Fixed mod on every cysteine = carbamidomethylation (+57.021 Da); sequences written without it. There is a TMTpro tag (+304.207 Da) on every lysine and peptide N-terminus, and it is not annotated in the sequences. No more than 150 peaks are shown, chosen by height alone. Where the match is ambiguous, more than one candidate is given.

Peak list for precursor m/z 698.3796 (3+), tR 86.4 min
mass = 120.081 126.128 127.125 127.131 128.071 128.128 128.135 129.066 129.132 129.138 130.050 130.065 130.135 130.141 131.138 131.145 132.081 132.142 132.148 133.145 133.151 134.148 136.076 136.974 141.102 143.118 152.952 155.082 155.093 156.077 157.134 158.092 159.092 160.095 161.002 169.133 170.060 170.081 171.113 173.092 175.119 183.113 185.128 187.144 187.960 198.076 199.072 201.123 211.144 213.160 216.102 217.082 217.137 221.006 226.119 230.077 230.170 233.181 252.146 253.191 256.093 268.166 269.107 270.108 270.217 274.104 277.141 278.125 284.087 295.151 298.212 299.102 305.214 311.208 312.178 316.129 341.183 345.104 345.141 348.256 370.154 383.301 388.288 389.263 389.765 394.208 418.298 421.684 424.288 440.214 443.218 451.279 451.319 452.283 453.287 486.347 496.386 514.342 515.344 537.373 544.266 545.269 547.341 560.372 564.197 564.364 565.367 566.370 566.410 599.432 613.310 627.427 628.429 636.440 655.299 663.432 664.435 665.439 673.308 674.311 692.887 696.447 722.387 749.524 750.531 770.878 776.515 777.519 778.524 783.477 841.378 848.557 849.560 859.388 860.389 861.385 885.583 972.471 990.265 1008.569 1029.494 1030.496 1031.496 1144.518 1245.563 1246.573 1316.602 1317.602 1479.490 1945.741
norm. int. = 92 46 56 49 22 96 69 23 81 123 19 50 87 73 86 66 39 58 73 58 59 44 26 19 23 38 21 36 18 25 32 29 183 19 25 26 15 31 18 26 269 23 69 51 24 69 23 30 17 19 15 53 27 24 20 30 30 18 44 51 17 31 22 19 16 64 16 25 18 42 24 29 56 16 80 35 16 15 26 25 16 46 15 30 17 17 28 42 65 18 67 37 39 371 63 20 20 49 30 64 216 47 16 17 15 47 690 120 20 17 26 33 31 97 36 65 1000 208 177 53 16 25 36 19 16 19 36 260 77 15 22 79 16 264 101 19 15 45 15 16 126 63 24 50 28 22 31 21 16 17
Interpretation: FLVLATDGLWETMHR
Conf.: 99%
Formula: C90[13C]7H150N22[15N]2O25S | Calculated mass: 2092.1100 Da | Intensity explained: 78% | Backbone bonds with an ion: 14 of 14 | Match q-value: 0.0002 | Taxon: Rattus norvegicus | Precursor neutral mass: 2092.117 Da | Residues whose order the peaks leave open: none
Peak identities:
664.435	b3
565.367	b2
452.283	b1
175.119	y1
859.388	y6
777.519	b4
544.266	y4
665.439	b3 13C
159.092	immonium W
673.308	y5
1029.494	y8
129.138	reporter
566.370	b2 13C
860.389	y6 13C
636.440	a3
128.128	reporter
120.081	immonium F
130.135	reporter
131.138	reporter
129.132	reporter
312.178	y2
848.557	b5
778.524	b4 13C
130.141	reporter
132.148	reporter
128.135	reporter
185.128	int LA
443.218	y3
131.145	reporter
424.288	a1
537.373	a2
274.104	int TDG
1030.496	y8 13C
453.287	b1 13C
133.151	reporter
133.145	reporter
132.142	reporter
305.214	cleaved tag
127.125	reporter
217.082	int TD
674.311	y5 13C
1144.518	y9
127.131	reporter
545.269	y4 13C
126.128	reporter
972.471	y7
134.148	reporter
295.151	y2-NH3
421.684	y6-NH3^2+
143.118	int GL-CO
155.082	int AT-H2O
655.299	y5-H2O
316.129	int WE
157.134	int LA-CO
1316.602	y11
158.092	y1-NH3
1245.563	y10
173.092	int AT
345.141	int ATDG
1031.496	y8 13C2
199.072	int TD-H2O
269.107	int MH
1246.573	y10 13C
841.378	y6-H2O
1317.602	y11 13C
213.160	int LV
749.524	a4
861.385	y6 13C2
160.095	immonium W 13C
171.113	int GL
256.093	int TDG-H2O
370.154	int TMH
849.560	b5 13C
750.531	a4 13C

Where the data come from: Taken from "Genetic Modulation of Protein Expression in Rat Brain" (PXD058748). The biological source of the sample is Rattus norvegicus. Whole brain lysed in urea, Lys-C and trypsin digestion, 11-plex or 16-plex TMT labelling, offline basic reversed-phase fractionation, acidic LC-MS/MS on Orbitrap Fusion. Experimental condition: material: whole brain. The proteins had been digested by trypsin. The instrument was Orbitrap Fusion, and the fragmentation method was HCD.